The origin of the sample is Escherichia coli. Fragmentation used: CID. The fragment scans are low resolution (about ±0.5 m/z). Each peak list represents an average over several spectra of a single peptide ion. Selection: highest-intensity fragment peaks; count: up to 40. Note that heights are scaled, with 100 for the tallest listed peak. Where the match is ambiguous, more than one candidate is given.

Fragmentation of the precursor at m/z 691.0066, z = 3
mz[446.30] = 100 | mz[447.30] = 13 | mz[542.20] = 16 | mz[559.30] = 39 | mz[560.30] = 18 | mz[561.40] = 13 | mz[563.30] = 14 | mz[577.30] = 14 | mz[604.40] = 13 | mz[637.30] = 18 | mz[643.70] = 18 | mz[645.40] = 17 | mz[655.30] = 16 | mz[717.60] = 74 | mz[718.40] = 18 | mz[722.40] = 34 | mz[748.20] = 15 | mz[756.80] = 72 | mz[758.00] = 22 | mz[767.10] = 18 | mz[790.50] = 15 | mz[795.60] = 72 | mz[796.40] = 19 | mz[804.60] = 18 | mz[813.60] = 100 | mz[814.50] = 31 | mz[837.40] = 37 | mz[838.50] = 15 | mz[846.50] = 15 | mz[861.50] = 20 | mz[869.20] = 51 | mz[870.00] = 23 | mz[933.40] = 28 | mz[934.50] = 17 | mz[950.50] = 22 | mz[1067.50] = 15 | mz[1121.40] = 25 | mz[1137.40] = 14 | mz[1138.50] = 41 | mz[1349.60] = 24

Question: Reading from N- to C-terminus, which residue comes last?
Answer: Lysine (K)

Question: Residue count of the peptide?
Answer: Residues: 19.

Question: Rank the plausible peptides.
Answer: YLSQAGAGLMELDYLPSDK
Match probability: 99%

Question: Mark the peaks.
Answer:
| m/z | ion |
|---|---|
| 813.60 | b15^2 |
| 446.30 | y4 |
| 756.80 | b14^2 |
| 559.30 | y5 |
| 837.40 | y7 |
| 722.40 | y6 |
| 933.40 | y8-NH3 |
| 1121.40 | b11 |
| 1349.60 | b13 |
| 950.50 | y8 |
| 861.50 | b9 |
| 804.60 | b15-H2O^2 |
| 560.30 | y5 isotope |
| 934.50 | y8-NH3 isotope |
| 542.20 | y5-NH3 |
| 790.50 | y15^2 |
| 838.50 | y7 isotope |
| 563.30 | b5 |
| 447.30 | y4 isotope |

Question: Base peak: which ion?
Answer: m/z 813.60 = b15^2; the first 15 residues (YLSQAGAGLMELDYL), charge 2+.

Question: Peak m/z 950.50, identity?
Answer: The signal at m/z 950.50 is annotated y8: the last 8 residues (LDYLPSDK), charge 1+.

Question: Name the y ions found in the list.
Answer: y4, y5, y6, y7, y8 and y15.

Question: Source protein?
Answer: LPS-assembly protein LptD (lptD, P31554), residues 278 to 296.